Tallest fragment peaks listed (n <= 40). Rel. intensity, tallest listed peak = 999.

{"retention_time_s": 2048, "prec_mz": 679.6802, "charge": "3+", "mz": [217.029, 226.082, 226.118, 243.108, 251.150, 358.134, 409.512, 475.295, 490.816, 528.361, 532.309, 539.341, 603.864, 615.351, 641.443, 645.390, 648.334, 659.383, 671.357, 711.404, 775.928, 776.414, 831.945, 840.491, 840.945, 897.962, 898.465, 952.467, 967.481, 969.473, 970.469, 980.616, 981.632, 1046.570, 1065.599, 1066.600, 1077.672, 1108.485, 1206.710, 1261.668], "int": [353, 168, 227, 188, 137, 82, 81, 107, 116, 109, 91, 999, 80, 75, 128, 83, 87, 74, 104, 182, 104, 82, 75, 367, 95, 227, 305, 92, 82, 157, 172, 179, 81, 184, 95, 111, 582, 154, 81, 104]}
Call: NQDEESQEPPELLKRPK - 99%
Mods: none
Calculated mass: 2036.0174 Da
Precursor error: +0.6 ppm
Share of listed intensity explained: 54%
Protein match: ATP-binding cassette sub-family F member 1 (Abcf1, Q6P542)
Precursor neutral mass: 2036.019 Da
Order not shown by the fragments: N1-Q2, S6-Q7, P10-L12, K14-K17
Matched peaks:
| m/z | ion |
|---|---|
| 528.361 | y4 |
| 641.443 | y5 |
| 980.616 | y8 |
| 490.816 | y8^2 |
| 1077.672 | y9 |
| 539.341 | y9^2 |
| 1206.710 | y10 |
| 603.864 | y10^2 |
| 711.404 | y12^2 |
| 775.928 | y13^2 |
| 897.962 | y15^2 |
| 243.108 | b2 |
| 358.134 | b3 |
| 659.383 | y11-17^2 |
| 831.945 | y14-17^2 |
| 226.082 | b2-17 |
| 898.465 | y15^2 13C |

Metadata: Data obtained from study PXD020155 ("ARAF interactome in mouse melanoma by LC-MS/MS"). The biological source of the sample is Mus musculus. NP40 lysis; anti-ARAF immunoprecipitation with protein-A magnetic beads; on-bead trypsin/LysC digestion; C18 StageTip desalting; nanoLC on a 50 cm C18 column; Q Exactive HF-X, data-dependent top-20 HCD, label-free. Experimental condition: strain: NRAS-mutated mouse melanoma cells; material: cultured melanoma cells; medium: HAM F-12 with 10% fetal bovine serum; extract: anti-ARAF immunoprecipitation, on-bead tryptic digest. The digestion used trypsin. Note that the data were acquired on Q Exactive HF-X with HCD fragmentation.